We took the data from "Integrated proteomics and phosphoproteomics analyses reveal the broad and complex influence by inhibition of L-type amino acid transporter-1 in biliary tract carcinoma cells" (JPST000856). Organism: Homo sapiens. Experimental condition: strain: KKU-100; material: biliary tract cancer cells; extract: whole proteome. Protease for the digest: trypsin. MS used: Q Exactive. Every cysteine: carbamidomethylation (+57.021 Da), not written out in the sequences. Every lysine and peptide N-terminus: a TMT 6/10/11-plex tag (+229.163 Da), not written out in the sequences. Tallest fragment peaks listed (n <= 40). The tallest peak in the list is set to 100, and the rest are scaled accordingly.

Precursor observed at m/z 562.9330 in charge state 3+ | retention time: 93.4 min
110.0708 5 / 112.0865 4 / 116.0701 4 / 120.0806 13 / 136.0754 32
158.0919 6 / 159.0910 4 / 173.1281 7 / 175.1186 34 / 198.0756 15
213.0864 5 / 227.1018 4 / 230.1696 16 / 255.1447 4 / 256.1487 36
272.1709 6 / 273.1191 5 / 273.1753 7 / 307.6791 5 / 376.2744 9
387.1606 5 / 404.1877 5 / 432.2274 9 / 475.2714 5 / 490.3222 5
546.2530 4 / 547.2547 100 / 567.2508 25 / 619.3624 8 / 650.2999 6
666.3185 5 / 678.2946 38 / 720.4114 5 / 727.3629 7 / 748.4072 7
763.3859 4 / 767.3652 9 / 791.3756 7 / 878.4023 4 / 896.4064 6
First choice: SDDMIETVYNDR
Confidence: 99%
Modified residues: only the fixed ones
Backbone bonds with an ion: 9 of 11
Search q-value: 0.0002
Protein match: Rho guanine nucleotide exchange factor 10 (ARHGEF10, O15013)
Stretches of unproven order: S1-D2, N10-D11
Assigned peaks:
* 175.1186 = y1
* 404.1877 = y3
* 567.2508 = y4
* 666.3185 = y5
* 767.3652 = y6
* 896.4064 = y7
* 432.2274 = b2
* 547.2547 = b3
* 678.2946 = b4
* 791.3756 = b5
* 158.0919 = y1-NH3
* 273.1191 = y2-NH3
* 387.1606 = y3-NH3
* 878.4023 = y7-H2O
* 650.2999 = a4
* 763.3859 = a5
* 112.0865 = imm(R-NH3)
* 136.0754 = imm(Y)
* 230.1696 = whole tag